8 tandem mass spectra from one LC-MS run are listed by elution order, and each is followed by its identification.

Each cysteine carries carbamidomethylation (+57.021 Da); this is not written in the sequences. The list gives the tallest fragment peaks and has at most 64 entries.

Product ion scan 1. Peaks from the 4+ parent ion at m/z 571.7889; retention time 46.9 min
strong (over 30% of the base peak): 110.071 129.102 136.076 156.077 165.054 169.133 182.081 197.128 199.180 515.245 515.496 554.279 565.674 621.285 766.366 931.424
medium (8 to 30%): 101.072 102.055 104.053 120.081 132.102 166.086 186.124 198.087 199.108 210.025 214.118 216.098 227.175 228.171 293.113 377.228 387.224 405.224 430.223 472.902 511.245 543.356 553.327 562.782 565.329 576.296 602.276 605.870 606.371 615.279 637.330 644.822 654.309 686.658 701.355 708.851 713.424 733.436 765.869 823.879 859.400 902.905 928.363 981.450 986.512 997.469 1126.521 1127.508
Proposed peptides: {"LLPVGSADDGAHSQNEKLNRY": "99%"}
Chemical formula: C97H154N30O34; Intensity explained: 46%
Matched peaks: 101.07 -> immonium Q; 102.06 -> immonium E; 110.07 -> immonium H; 136.08 -> immonium Y; 182.08 -> y1+; 198.09 -> int(GSA-H2O); 199.18 -> a2+; 216.10 -> int(GSA); 227.18 -> b2+; 430.22 -> y10+++; 472.90 -> y12+++; 511.25 -> y13+++; 515.25 -> y19++++; 515.50 -> y19++++ isotope; 576.30 -> y9++; 602.28 -> y16+++; 621.29 -> y17+++; 644.82 -> y10++; 654.31 -> y18+++; 686.66 -> y19+++; 708.85 -> y12++; 766.37 -> y13++; 823.88 -> y14++; 859.40 -> y15++; 902.91 -> y16++; 931.42 -> y17++

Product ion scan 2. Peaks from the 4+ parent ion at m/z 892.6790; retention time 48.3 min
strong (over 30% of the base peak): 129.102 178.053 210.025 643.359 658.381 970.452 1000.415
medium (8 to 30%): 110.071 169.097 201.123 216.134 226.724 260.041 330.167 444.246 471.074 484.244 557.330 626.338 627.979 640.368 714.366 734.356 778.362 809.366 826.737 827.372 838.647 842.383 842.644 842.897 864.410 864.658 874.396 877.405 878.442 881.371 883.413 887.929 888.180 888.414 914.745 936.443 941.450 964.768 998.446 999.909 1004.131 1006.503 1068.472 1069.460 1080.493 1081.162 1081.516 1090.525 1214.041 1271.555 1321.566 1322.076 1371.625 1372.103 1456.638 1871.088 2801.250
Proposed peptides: {"LSKDLTPAVTDN[Deamidated]DEADKKAGQATEGHCPRQQW": "85%"}
Chemical formula: C149H235N45O55S; Intensity explained: 33%
Matched peaks: 110.07 -> immonium H; 201.12 -> b2+; 330.17 -> int(DLT); 444.25 -> b4+; 484.24 -> int(PAVTD); 557.33 -> b5+; 627.98 -> y16+++; 640.37 -> b6-H2O+; 658.38 -> b6+; 714.37 -> y5+; 842.64 -> y30++++; 842.90 -> y30++++ isotope; 874.40 -> y6+; 877.41 -> y15++; 888.18 -> prec-H2O++++; 888.41 -> prec-NH3++++; 914.75 -> y24+++; 941.45 -> y16++; 1068.47 -> y8+; 1080.49 -> y29+++; 1214.04 -> y21++; 1271.56 -> y22++; 1322.08 -> y23++; 1371.63 -> y24++

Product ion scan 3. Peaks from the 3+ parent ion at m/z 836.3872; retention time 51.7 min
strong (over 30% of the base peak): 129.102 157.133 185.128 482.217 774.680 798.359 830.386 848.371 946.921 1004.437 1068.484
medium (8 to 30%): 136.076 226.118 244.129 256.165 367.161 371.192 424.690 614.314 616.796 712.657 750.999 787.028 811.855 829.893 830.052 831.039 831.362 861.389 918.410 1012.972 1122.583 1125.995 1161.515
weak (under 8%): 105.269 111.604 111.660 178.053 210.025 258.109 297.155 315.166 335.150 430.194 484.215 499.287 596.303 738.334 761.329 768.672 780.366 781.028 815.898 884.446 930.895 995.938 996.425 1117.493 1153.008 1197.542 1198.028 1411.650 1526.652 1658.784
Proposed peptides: {"LAADKDGNVTCEREVPGPDCRF selected as M+1": "99%"}
Chemical formula: C103H164N32O37S2; Intensity explained: 78%
Matched peaks: 157.13 -> a2+; 185.13 -> b2+; 244.13 -> int(DK); 256.17 -> b3+; 258.11 -> int(AAD); 315.17 -> int(ADK); 367.16 -> y6-H2O++; 371.19 -> b4+; 424.69 -> y7++; 430.19 -> int(ADKD); 482.22 -> y3+; 499.29 -> b5+; 596.30 -> b6-H2O+; 614.31 -> b6+; 616.80 -> y10++; 751.00 -> y19+++; 761.33 -> y12++; 774.68 -> y20+++; 780.37 -> b14++; 798.36 -> y21+++; 811.86 -> y13++; 829.89 -> b15++; 830.05 -> prec-H2O+++; 830.39 -> prec-H2O+++ isotope; 848.37 -> y7+; 861.39 -> y14++; 884.45 -> b9+; 918.41 -> y15++; 946.92 -> y16++; 1004.44 -> y17++; 1012.97 -> b19++; 1068.48 -> y18++; 1126.00 -> y19++; 1153.01 -> y20-NH3++; 1161.52 -> y20++; 1658.78 -> b15+

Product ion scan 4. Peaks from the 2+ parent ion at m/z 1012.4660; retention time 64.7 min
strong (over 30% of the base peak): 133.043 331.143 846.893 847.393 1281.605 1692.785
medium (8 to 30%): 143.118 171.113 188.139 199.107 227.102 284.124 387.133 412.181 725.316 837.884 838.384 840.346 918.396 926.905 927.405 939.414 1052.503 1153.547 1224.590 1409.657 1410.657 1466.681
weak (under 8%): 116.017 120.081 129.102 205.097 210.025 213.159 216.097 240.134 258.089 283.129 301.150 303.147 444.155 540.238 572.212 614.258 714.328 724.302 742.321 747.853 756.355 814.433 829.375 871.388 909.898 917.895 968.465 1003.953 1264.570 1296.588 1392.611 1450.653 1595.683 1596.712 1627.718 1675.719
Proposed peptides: {"GLCPEGQGATLVDRGDNTY selected as M+1": "99%"}
Chemical formula: C83H131N25O32S; Intensity explained: 88%
Matched peaks: 133.04 -> immonium C(cam); 143.12 -> a2+; 171.11 -> b2+; 199.11 -> int(PE-CO); 213.16 -> int(LV); 216.10 -> int(NT); 227.10 -> int(PE); 258.09 -> int(CP); 283.13 -> y2+; 284.12 -> int(PEG); 303.15 -> a3+; 331.14 -> b3+; 387.13 -> int(CPE); 412.18 -> int(PEGQ); 444.16 -> int(CPEG); 540.24 -> int(PEGQGA); 614.26 -> b6+; 714.33 -> a7+; 724.30 -> b7-H2O+; 725.32 -> y6+; 742.32 -> b7+; 747.85 -> b15-NH3++; 756.36 -> b15++; 837.88 -> y16-H2O++; 838.38 -> y16-NH3++; 840.35 -> y7+; 846.89 -> y16++; 847.39 -> y16++ isotope; 917.90 -> y17-H2O++; 918.40 -> y17-NH3++; 926.91 -> y17++; 927.41 -> y17++ isotope; 939.41 -> y8+; 1052.50 -> y9+; 1153.55 -> y10+; 1224.59 -> y11+; 1264.57 -> y12-NH3+; 1281.61 -> y12+; 1409.66 -> y13+; 1410.66 -> y13+ isotope; 1466.68 -> y14+; 1692.79 -> y16+

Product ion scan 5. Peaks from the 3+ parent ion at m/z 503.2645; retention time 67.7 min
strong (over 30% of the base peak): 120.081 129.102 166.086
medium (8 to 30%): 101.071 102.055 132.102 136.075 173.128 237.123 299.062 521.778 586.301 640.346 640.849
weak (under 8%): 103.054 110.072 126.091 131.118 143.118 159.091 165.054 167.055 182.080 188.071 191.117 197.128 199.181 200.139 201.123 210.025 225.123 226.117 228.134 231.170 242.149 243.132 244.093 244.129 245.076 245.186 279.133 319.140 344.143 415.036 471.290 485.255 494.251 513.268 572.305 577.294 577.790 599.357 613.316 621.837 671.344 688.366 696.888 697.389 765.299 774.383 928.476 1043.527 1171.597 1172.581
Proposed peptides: {"DKKVQSLQDEVAF selected as M+1": "98%"}
Chemical formula: C66H107N17O23; Intensity explained: 58%
Matched peaks: 101.07 -> immonium Q; 102.06 -> immonium E; 120.08 -> immonium F; 166.09 -> y1+; 173.13 -> int(SL-CO); 200.14 -> int(VQ-CO); 201.12 -> int(SL); 226.12 -> b2-H2O+; 228.13 -> int(VQ); 237.12 -> y2+; 242.15 -> int(LQ); 244.09 -> int(QD); 244.13 -> b2+; 245.08 -> int(DE); 344.14 -> int(DEV); 471.29 -> b4+; 513.27 -> b9-NH3++; 521.78 -> b9++; 577.29 -> b10-H2O++; 577.79 -> b10-NH3++; 586.30 -> b10++; 599.36 -> b5+; 671.34 -> b12++; 1171.60 -> b10+

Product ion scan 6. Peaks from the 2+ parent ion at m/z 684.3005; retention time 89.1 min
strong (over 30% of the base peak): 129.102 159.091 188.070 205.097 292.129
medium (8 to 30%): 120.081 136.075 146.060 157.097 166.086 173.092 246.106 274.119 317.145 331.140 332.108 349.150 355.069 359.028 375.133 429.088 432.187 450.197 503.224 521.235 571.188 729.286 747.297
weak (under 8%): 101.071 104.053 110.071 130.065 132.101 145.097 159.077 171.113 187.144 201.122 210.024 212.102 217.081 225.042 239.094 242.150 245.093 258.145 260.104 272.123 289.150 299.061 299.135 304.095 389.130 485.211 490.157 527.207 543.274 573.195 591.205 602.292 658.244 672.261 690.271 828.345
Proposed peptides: {"GVTDDGMAVATGSW selected as M+1": "99%"}
Chemical formula: C57H87N15O22S; Intensity explained: 57%
Matched peaks: 104.05 -> immonium M; 129.10 -> a2+; 145.10 -> int(AT-CO); 157.10 -> b2+; 159.08 -> int(TG); 159.09 -> immonium W; 171.11 -> int(AV); 173.09 -> int(AT); 201.12 -> int(VT); 205.10 -> y1+; 217.08 -> int(TD); 242.15 -> int(AVA); 258.15 -> b3+; 260.10 -> int(GMA); 274.12 -> y2-H2O+; 292.13 -> y2+; 304.10 -> int(DGM); 317.15 -> int(ATGS); 331.14 -> y3-H2O+; 332.11 -> int(TDD); 349.15 -> y3+; 375.13 -> int(DGMA); 389.13 -> int(TDDG); 432.19 -> y4-H2O+; 450.20 -> y4+; 503.22 -> y5-H2O+; 521.24 -> y5+; 527.21 -> b6-H2O+; 602.29 -> y6-H2O+; 658.24 -> b7-H2O+; 729.29 -> b8-H2O+; 747.30 -> b8+

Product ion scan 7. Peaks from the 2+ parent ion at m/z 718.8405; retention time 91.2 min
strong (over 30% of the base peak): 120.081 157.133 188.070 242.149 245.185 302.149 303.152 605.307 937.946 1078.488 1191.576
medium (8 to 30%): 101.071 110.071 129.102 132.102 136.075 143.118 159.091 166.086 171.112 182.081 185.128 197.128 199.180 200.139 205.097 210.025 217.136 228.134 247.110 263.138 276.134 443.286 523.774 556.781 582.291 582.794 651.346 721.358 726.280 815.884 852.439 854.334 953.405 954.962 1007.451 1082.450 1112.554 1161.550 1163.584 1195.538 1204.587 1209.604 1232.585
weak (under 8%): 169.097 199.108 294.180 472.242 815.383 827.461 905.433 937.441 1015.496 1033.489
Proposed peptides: {"GLAIEVQGDQQAW with a sodium ion in place of a proton (+21.982 Da) (unlocalised)": "90%"}
Matched peaks: 101.07 -> immonium Q; 143.12 -> a2+; 159.09 -> immonium W; 171.11 -> b2+; 205.10 -> y1+; 242.15 -> b3+; 276.13 -> y2+; 726.28 -> y6+; 854.33 -> y7+; 905.43 -> b9+; 953.41 -> y8+; 1033.49 -> b10+; 1082.45 -> y9+; 1161.55 -> b11+; 1195.54 -> y10+; 1204.59 -> a12+; 1232.59 -> b12+

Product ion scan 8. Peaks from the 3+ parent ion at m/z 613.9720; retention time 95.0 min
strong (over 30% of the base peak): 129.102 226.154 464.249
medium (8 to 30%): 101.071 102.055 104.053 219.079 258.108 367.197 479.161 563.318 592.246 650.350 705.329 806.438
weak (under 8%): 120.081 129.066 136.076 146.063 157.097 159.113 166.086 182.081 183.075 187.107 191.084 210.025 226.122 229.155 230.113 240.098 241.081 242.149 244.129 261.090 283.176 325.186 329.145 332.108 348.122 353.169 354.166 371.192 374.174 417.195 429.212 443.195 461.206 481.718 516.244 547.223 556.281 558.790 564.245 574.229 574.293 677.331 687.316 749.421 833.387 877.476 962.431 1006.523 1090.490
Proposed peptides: {"MSMELLQEAGVSVPKGY selected as M+1": "99%"}
Chemical formula: C80H131N19O26S2; Intensity explained: 85%
Matched peaks: 101.07 -> immonium Q; 102.06 -> immonium E; 104.05 -> immonium M; 129.07 -> int(AG); 129.10 -> int(GV-CO); 136.08 -> immonium Y; 157.10 -> int(GV); 159.11 -> int(VS-CO); 182.08 -> y1+; 187.11 -> int(VS); 191.08 -> a2+; 219.08 -> b2+; 226.15 -> int(PK); 230.11 -> int(QE-CO); 240.10 -> int(QE-H2O); 242.15 -> int(LQ); 244.13 -> int(GVS); 258.11 -> int(QE); 261.09 -> int(ME); 283.18 -> int(PKG); 329.15 -> int(QEA); 332.11 -> b3-H2O+; 348.12 -> int(SME); 367.20 -> y3+; 371.19 -> int(LQE); 374.17 -> int(MEL); 461.21 -> int(SMEL); 464.25 -> y4+; 479.16 -> b4+; 558.79 -> y11-H2O++; 563.32 -> y5+; 592.25 -> b5+; 650.35 -> y6+; 677.33 -> a6+; 687.32 -> b6-H2O+; 705.33 -> b6+; 749.42 -> y7+; 806.44 -> y8+; 833.39 -> b7+; 877.48 -> y9+; 962.43 -> b8+; 1006.52 -> y10+; 1090.49 -> b10+

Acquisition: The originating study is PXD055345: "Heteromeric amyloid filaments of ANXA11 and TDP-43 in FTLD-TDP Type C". Biological source: Homo sapiens. Sample details: material: prefrontal cortex, sarkosyl-insoluble filament extract; clinical group: FTLD-TDP type C; extract: sarkosyl-insoluble, chymotrypsin digest; fraction: 2. For digestion, chymotrypsin was used. Note that the data were acquired on Q Exactive Plus with HCD fragmentation.